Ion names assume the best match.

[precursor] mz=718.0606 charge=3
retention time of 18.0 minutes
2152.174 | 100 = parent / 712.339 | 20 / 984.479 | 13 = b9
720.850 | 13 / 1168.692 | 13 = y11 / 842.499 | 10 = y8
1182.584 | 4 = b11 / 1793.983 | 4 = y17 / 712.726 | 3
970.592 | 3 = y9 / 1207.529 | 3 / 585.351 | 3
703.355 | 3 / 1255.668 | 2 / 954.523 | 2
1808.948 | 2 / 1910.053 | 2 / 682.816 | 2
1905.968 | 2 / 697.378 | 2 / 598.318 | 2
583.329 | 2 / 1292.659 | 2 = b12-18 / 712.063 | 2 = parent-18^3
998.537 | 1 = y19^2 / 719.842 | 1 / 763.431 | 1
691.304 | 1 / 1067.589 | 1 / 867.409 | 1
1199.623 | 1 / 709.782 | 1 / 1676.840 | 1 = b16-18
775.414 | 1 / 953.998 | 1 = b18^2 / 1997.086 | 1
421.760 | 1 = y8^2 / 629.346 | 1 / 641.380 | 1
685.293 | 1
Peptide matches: {"(cam)-VSDIRPGSDPTKPDATLVVK": 0.35, "other": 0.65}

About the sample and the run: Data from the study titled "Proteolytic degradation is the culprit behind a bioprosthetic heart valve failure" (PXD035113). Biological source: Homo sapiens. Digestion was done with trypsin. The mass spectrometer was maXis.